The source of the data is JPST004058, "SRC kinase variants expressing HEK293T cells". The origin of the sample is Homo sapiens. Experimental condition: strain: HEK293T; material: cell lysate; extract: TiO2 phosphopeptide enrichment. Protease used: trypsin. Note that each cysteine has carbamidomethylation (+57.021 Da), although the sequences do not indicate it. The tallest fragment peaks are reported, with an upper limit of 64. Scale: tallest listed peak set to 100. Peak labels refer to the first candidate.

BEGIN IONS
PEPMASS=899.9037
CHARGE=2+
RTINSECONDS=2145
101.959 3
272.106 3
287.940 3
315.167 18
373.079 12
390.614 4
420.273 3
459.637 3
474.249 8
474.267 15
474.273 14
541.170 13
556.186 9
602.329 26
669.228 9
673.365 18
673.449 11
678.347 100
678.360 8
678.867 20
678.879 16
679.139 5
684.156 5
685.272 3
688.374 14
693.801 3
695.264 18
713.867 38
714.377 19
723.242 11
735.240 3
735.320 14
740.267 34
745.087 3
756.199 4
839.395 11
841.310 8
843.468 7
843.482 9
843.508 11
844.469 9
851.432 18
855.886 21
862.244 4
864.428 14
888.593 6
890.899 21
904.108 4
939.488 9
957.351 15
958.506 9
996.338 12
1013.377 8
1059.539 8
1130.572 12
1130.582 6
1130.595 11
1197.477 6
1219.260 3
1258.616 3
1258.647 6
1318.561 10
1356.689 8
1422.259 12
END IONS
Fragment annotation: y(14)++ at 678.347; y(15)++ at 713.867; b(6)+ at 740.267; y(6)+ at 602.329; precursor-H2O++ at 890.899; y(7)+ at 673.365; y(4)+ at 474.267; b(4)+ at 541.170; b(9)-NH3+ at 996.338; b(2)+ at 373.079; b(6)-NH3+ at 723.242; b(5)+ at 669.228; y(10)+ at 958.506; b(9)+ at 1013.377; b(7)+ at 841.310; y(11)+ at 1059.539; y(9)+ at 843.468; y(13)+ at 1258.647; b(11)+ at 1197.477; y(12)+ at 1130.582
First choice: Y(ph)EAPQATDGLAGALDAR
Estimated probability: 99%
PTMs: phosphorylation on Y1
Formula: C73H116N21O30P
Calculated monoisotopic mass: 1797.7935 Da
Share of listed intensity explained: 47%
From protein: Target of Myb1 membrane trafficking protein (TOM1, O60784)
Residues: 386-402